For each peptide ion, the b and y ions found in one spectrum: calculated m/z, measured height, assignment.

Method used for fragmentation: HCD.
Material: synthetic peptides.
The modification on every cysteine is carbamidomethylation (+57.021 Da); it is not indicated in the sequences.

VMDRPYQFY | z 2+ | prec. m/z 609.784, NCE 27
1) 182.081;33 (y1)
2) 231.116;7 (b2)
3) 329.150;41 (y2)
4) 346.143;1 (b3)
5) 381.684;1 (b6++)
6) 445.713;27 (b7++)
7) 457.208;2 (y3)
8) 502.244;10 (b4)
9) 519.247;12 (b8++)
10) 599.297;1 (b5)
11) 717.324;2 (y5)
12) 762.360;20 (b6)
13) 873.425;4 (y6)
14) 890.419;100 (b7)
15) 988.452;29 (y7)
16) 1037.487;31 (b8)
17) 1119.493;13 (y8)

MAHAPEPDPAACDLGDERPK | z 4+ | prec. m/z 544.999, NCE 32
1) 147.113;9 (y1)
2) 244.166;7 (y2)
3) 265.158;4 (y4++)
4) 319.142;7 (b6++)
5) 322.672;2 (y5++)
6) 340.144;30 (b3)
7) 351.182;5 (y6++)
8) 367.668;7 (b7++)
9) 400.267;4 (y3)
10) 407.725;8 (y7++)
11) 411.181;48 (b4)
12) 425.182;3 (b8++)
13) 443.547;27 (y12+++)
14) 465.238;4 (y8++)
15) 508.234;6 (b5)
16) 529.309;27 (y4)
17) 580.772;21 (y10++)
18) 616.290;18 (y11++)
19) 637.276;51 (b6)
20) 644.336;9 (y5)
21) 664.817;100 (y12++)
22) 701.358;46 (y6)
23) 722.330;7 (y13++)
24) 770.857;4 (y14++)
25) 814.442;14 (y7)
26) 849.356;12 (b8)
27) 929.469;13 (y8)
28) 1089.499;11 (y9)
29) 1160.536;15 (y10)
30) 1231.574;5 (y11)

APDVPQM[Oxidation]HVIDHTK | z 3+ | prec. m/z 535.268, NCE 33
1) 147.113;23 (y1)
2) 169.097;30 (b2)
3) 248.160;9 (y2)
4) 284.124;26 (b3)
5) 383.193;10 (b4)
6) 385.219;15 (y3)
7) 425.233;4 (y7++)
8) 496.237;3 (b9++)
9) 498.750;4 (y8++)
10) 500.246;12 (y4)
11) 608.304;8 (b6)
12) 610.292;4 (b11++)
13) 611.306;100 (y10++)
14) 613.330;15 (y5)
15) 660.840;22 (y11++)
16) 712.399;5 (y6)
17) 718.354;22 (y12++)
18) 766.880;9 (y13++)
19) 849.458;6 (y7)

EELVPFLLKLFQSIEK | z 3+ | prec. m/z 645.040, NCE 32
1) 147.113;10 (y1)
2) 259.092;12 (b2)
3) 276.155;8 (y2)
4) 372.177;5 (b3)
5) 389.239;3 (y3)
6) 604.330;2 (y5)
7) 609.876;7 (y10++)
8) 683.411;11 (y11++)
9) 731.937;100 (y12++)
10) 751.398;7 (y6)
11) 781.471;8 (y13++)
12) 838.013;5 (y14++)
13) 864.483;17 (y7)
14) 992.578;15 (y8)
15) 1105.662;8 (y9)
16) 1218.746;5 (y10)

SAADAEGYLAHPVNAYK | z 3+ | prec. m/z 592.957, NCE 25
1) 147.113;4 (y1)
2) 159.076;64 (b2)
3) 230.114;14 (b3)
4) 310.176;4 (y2)
5) 345.140;10 (b4)
6) 346.192;1 (y6++)
7) 381.213;1 (y3)
8) 414.722;2 (y7++)
9) 416.178;4 (b5)
10) 450.240;1 (y8++)
11) 495.256;2 (y4)
12) 506.782;4 (y9++)
13) 543.746;1 (b11++)
14) 545.220;2 (b6)
15) 588.314;4 (y10++)
16) 594.325;1 (y5)
17) 602.242;1 (b7)
18) 616.825;38 (y11++)
19) 681.346;32 (y12++)
20) 691.377;18 (y6)
21) 716.865;46 (y13++)
22) 765.305;1 (b8)
23) 774.378;60 (y14++)
24) 809.897;100 (y15++)
25) 815.878;1 (b16++)
26) 828.436;10 (y7)
27) 845.415;3 (y16++)
28) 899.473;8 (y8)
29) 1012.557;5 (y9)
30) 1175.621;1 (y10)
31) 1232.642;2 (y11)
32) 1361.685;1 (y12)

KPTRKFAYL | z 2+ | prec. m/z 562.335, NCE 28
1) 132.102;10 (y1)
2) 226.155;8 (b2)
3) 295.165;21 (y2)
4) 415.256;15 (b7++)
5) 483.304;10 (b4)
6) 496.787;100 (b8++)
7) 498.287;46 (y8++)
8) 611.399;5 (b5)
9) 758.467;8 (b6)
10) 829.504;26 (b7)
11) 898.515;13 (y7)
12) 995.567;90 (y8)

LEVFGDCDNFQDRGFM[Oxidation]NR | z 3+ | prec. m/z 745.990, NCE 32
1) 175.119;6 (y1)
2) 243.134;100 (b2)
3) 289.162;2 (y2)
4) 342.202;15 (b3)
5) 398.698;5 (y6++)
6) 456.211;1 (y7++)
7) 489.271;1 (b4)
8) 520.241;1 (y8++)
9) 583.266;1 (y4)
10) 593.775;2 (y9++)
11) 640.287;3 (y5)
12) 650.796;21 (y10++)
13) 708.310;4 (y11++)
14) 788.325;19 (y12++)
15) 796.388;4 (y6)
16) 845.839;8 (y13++)
17) 874.349;45 (y14++)
18) 947.883;38 (y15++)
19) 997.418;21 (y16++)
20) 1061.939;4 (y17++)

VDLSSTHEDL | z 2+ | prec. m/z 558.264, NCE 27
1) 132.102;5 (y1)
2) 215.103;67 (b2)
3) 247.129;3 (y2)
4) 328.187;13 (b3)
5) 351.159;1 (y6++)
6) 376.171;1 (y3)
7) 394.675;1 (y7++)
8) 415.219;4 (b4)
9) 435.204;1 (b8++)
10) 451.217;15 (y8++)
11) 492.717;3 (b9++)
12) 502.251;1 (b5)
13) 508.730;1 (y9++)
14) 513.230;17 (y4)
15) 614.278;12 (y5)
16) 701.310;42 (y6)
17) 740.357;2 (b7)
18) 788.342;100 (y7)
19) 869.400;2 (b8)
20) 901.426;85 (y8)
21) 984.427;8 (b9)
22) 1016.453;58 (y9)

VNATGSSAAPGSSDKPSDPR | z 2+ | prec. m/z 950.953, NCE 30
1) 175.119;4 (y1)
2) 214.119;4 (b2)
3) 272.172;100 (y2)
4) 285.156;3 (b3)
5) 571.283;5 (y5)
6) 617.289;1 (b7)
7) 688.326;1 (b8)
8) 699.378;4 (y6)
9) 759.363;3 (b9)
10) 808.879;1 (y17++)
11) 844.398;1 (y18++)
12) 901.419;2 (y19++)
13) 901.437;2 (y8)
14) 1045.491;1 (y10)
15) 1142.544;20 (y11)
16) 1213.581;5 (y12)
17) 1284.618;2 (y13)
18) 1371.650;2 (y14)
19) 1515.703;2 (y16)
20) 1629.735;15 (b18)

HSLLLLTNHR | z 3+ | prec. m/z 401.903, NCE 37
1) 156.593;3 (y2++)
2) 175.119;100 (y1)
3) 213.614;3 (y3++)
4) 225.098;73 (b2)
5) 264.138;3 (y4++)
6) 312.178;21 (y2)
7) 320.680;1 (y5++)
8) 338.182;68 (b3)
9) 426.221;32 (y3)
10) 451.266;69 (b4)
11) 527.268;71 (y4)
12) 564.350;16 (b5)
13) 640.353;27 (y5)
14) 677.434;1 (b6)
15) 753.437;6 (y6)
16) 866.521;1 (y7)